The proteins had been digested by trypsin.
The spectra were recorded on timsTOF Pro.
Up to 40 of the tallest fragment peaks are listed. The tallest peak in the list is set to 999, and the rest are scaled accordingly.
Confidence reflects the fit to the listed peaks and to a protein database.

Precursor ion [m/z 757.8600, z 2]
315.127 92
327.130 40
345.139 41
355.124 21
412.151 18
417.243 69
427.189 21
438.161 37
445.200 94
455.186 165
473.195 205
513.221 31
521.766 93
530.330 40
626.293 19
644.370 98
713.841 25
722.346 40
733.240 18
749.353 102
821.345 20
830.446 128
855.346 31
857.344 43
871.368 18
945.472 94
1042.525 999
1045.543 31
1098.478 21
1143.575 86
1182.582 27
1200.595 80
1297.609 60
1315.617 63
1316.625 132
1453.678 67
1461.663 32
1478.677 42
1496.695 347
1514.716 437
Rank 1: AQDGTPDWNLIER [0.50]; alternatively AQDGTPDWNIIER [0.50]
The I/L forms fit the peaks equally well.
Measured neutral mass: 1513.705 Da
Explained peaks, assuming the first:
mz,ion
315.127,b3
355.124,b4-NH3
417.243,y3
445.200,a5
455.186,b5-H2O
473.195,b5
521.766,y8 2+
530.330,y4
626.293,int(PDWNL)
644.370,y5
722.346,y12 2+
749.353,p-NH3 2+
830.446,y6
945.472,y7
1042.525,y8
1098.478,b10
1143.575,y9
1182.582,y10-H2O
1200.595,y10
1297.609,y11-H2O
1315.617,y11
1514.716,p